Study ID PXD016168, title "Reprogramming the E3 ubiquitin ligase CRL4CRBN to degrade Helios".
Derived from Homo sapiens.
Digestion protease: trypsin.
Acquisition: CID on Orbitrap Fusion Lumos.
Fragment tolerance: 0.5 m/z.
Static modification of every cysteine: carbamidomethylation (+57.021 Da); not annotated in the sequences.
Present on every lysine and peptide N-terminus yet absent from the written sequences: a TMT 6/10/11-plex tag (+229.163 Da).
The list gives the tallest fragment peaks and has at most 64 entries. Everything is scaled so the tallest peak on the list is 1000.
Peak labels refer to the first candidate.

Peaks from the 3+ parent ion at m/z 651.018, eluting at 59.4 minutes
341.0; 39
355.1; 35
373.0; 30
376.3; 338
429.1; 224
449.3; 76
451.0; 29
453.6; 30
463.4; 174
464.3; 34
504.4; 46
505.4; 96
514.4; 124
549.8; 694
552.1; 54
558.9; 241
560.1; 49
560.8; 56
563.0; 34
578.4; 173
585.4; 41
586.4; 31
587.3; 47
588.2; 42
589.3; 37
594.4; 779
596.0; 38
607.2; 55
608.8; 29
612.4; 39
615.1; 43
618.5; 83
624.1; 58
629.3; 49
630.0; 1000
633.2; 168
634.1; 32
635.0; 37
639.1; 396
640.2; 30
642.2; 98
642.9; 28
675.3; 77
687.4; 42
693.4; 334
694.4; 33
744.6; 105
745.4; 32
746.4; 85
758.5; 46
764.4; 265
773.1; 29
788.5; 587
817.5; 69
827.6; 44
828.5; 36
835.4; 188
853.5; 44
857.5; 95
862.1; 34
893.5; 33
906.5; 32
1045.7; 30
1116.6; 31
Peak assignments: y1 +K at 376.3, y2 +S at 463.4, y3 +D at 578.4, y4 +D at 693.4, y5 +A at 764.4, y6 +A at 835.4, y7 +A at 906.5, y8^2+ +T at 504.4, b6 at 857.5, b8 +ST at 1045.7, b9 +A at 1116.6, b9^2+ at 558.9, b10^2+ +A at 594.4, b11^2+ +A at 630.0, b12^2+ +D at 687.4, b14^2+ +DS at 788.5, y4-H2O at 675.3, y5-H2O at 746.4, y6-H2O at 817.5, b8-H2O^2+ at 514.4, b9-H2O^2+ at 549.8, y2 13C at 464.3, y4 13C at 694.4
Leading candidate: EVQSALSTAAADDSK
Confidence in the match: 99%
Other contenders: n/a
Molecular formula: C76[13C]8H141N19[15N]2O31
Bond coverage: 9 of 14
Protein match: Chromodomain Y-like protein (CDYL, Q9Y232)
Taxon: Homo sapiens
Observed mass: 1950.032 Da